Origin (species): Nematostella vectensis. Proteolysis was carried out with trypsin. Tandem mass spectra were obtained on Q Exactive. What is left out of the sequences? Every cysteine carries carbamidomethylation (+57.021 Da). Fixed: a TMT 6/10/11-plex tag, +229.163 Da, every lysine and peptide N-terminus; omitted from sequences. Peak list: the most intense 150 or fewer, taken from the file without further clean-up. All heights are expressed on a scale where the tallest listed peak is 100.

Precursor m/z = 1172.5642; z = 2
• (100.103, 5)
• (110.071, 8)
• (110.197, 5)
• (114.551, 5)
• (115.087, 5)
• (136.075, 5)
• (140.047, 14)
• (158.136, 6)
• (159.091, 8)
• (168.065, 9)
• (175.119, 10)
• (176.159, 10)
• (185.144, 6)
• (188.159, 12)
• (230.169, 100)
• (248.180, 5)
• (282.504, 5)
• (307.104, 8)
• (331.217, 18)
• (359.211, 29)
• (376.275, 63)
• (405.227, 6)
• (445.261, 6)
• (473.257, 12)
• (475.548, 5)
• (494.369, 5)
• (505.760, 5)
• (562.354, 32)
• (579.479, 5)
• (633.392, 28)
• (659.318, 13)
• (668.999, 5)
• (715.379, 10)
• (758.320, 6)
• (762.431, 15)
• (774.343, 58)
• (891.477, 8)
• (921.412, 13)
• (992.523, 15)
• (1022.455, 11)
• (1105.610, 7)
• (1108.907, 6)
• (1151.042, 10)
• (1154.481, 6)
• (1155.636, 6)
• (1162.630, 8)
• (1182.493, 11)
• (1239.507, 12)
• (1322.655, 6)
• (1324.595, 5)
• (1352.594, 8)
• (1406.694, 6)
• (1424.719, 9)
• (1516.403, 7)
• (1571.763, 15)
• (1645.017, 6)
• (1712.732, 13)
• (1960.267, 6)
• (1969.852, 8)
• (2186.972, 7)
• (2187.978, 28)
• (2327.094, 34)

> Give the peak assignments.
230.169: tag ion
376.275: y1
774.343: b5
562.354: y2
359.211: b1
633.392: y3
331.217: a1
762.431: y4
992.523: y6
659.318: b4
921.412: b6
1239.507: b9
473.257: b2
1182.493: b8
1022.455: b7
891.477: y5
159.091: W immonium
1352.594: b10
1162.630: y8
1105.610: y7
1322.655: y9
445.261: a2
1406.694: y10-NH3
1324.595: a10

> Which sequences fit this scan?
ENGEDFTCGLTEEAWK
ID confidence: 99%

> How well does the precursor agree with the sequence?
Theoretical m/z 1172.5620; mass error +1.9 ppm.

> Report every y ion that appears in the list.
y1, y2, y3, y4, y5, y6, y7, y8 and y9.

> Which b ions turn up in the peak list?
b1, b2, b4, b5, b6, b7, b8, b9 and b10.

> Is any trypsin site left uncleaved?
There are none.